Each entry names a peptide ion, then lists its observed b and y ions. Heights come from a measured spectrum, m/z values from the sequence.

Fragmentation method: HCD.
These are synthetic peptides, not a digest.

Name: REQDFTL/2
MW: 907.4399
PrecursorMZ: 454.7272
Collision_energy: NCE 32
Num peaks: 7
132.102 25 y1
233.150 14 y2
286.151 7 b2
414.210 10 b3
529.237 100 b4
676.305 31 b5
777.353 20 b6

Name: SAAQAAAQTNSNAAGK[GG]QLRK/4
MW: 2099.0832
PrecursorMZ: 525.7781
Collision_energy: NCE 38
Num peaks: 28
147.113 44 y1
159.076 98 b2
230.114 31 b3
303.214 28 y2
358.172 32 b4
393.751 11 y5^2
416.298 18 y3
422.262 26 y6^2
429.209 53 b5
457.780 42 y7^2
493.299 37 y8^2
500.246 39 b6
544.357 35 y4
550.320 30 y9^2
571.283 17 b7
593.836 73 y10^2
650.858 37 y11^2
699.342 8 b8
701.381 66 y12^2
765.411 10 y13^2
786.494 30 y5
800.929 10 y14^2
843.516 100 y6
914.553 87 y7
985.590 45 y8
1099.633 21 y9
1186.665 18 y10
1300.708 12 y11

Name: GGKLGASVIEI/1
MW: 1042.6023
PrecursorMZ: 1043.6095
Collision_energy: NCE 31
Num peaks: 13
243.145 19 b3
261.145 3 y2
356.229 41 b4
374.229 6 y3
413.251 22 b5
484.288 86 b6
571.320 46 b7
670.388 100 b8
688.388 2 y7
783.472 67 b9
801.472 4 y8
912.515 36 b10
929.567 5 y9

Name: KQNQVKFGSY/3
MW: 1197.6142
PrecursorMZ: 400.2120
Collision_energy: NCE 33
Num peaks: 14
182.081 100 y1
257.161 10 b2
269.113 17 y2
301.153 3 y5^2
326.135 2 y3
371.204 18 b3
465.761 5 b8^2
473.203 3 y4
499.262 24 b4
509.277 3 b9^2
598.331 38 b5
601.298 40 y5
700.366 5 y6
726.426 4 b6

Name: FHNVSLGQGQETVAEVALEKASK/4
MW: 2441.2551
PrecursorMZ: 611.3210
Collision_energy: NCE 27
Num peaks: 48
147.113 3 y1
234.145 4 y2
285.135 12 b2
293.143 5 b5^2
305.182 4 y3
349.685 2 b6^2
373.724 3 y7^2
378.195 8 b7^2
399.178 9 b3
423.258 4 y8^2
433.277 5 y4
442.225 12 b8^2
470.735 10 b9^2
487.779 5 y9^2
498.246 19 b4
501.607 3 y14^3
520.614 3 y15^3
523.298 23 y10^2
534.765 3 b10^2
562.320 8 y5
563.300 8 y16^3
572.832 16 y11^2
582.307 5 y17^3
585.278 33 b5
599.286 6 b11^2
620.002 4 y18^3
623.356 48 y12^2
649.810 1 b12^2
675.404 10 y6
687.877 72 y13^2
698.362 32 b6
746.441 17 y7
751.907 24 y14^2
755.383 25 b7
780.417 100 y15^2
844.447 10 y16^2
845.509 12 y8
872.957 25 y17^2
883.442 16 b8
884.437 9 b17^2
929.499 4 y18^2
940.464 7 b9
974.552 7 y9
1045.589 15 y10
1068.522 1 b10
1144.657 3 y11
1245.705 3 y12
1374.747 2 y13

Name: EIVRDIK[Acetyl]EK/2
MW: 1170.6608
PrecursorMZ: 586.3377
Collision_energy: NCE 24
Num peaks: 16
147.113 60 y1
243.134 16 b2
276.155 51 y2
446.261 22 y3
448.764 10 b7^2
465.274 19 y7^2
498.303 11 b4
513.285 10 b8^2
521.816 54 y8^2
559.345 61 y4
613.330 61 b5
674.372 14 y5
726.414 33 b6
896.520 79 b7
929.541 12 y7
1025.563 100 b8